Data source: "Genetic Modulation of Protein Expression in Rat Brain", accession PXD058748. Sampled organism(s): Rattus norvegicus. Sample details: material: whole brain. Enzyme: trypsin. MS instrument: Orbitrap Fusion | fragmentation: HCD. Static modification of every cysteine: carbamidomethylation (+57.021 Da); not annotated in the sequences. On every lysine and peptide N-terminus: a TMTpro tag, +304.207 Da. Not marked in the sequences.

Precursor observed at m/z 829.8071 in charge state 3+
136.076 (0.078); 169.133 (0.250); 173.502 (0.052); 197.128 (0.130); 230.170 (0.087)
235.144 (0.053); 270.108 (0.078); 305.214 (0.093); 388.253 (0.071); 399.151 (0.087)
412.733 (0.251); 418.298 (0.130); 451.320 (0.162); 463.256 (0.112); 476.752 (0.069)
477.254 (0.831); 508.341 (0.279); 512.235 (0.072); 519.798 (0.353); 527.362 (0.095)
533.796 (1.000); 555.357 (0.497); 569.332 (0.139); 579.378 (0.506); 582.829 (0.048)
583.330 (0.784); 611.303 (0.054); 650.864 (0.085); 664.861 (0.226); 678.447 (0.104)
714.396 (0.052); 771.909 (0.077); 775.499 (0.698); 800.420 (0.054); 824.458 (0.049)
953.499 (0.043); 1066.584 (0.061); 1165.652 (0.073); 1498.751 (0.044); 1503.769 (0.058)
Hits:
1. LHPGDELVYVDGIPVAGK	confident
Modified residues: only the fixed ones | Error: -1.4 ppm | Matched intensity: 86% | Cleavages seen: 15 of 17 | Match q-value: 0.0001 | From protein: Membrane-associated guanylate kinase, WW and PDZ domain-containing protein 2 (Magi2, O88382) | Position in protein: 819-836 | Order not shown by the fragments: P3-D5
What each peak is: [(136.076, "Y immonium"), (169.133, "PV-CO internal"), (197.128, "PV internal"), (270.108, "PGD internal"), (305.214, "cleaved tag"), (388.253, "y5^2"), (399.151, "PGDE internal"), (412.733, "b5^2"), (418.298, "b1"), (451.320, "y1"), (477.254, "b6^2"), (508.341, "y2"), (512.235, "PGDEL internal"), (527.362, "a2"), (533.796, "b7^2"), (555.357, "b2"), (579.378, "y3"), (583.330, "b8^2"), (611.303, "PGDELV internal"), (664.861, "b9^2"), (678.447, "y4"), (714.396, "b10^2"), (771.909, "b11^2"), (775.499, "y5"), (800.420, "b12^2"), (824.458, "b5"), (953.499, "b6"), (1066.584, "b7"), (1165.652, "b8")]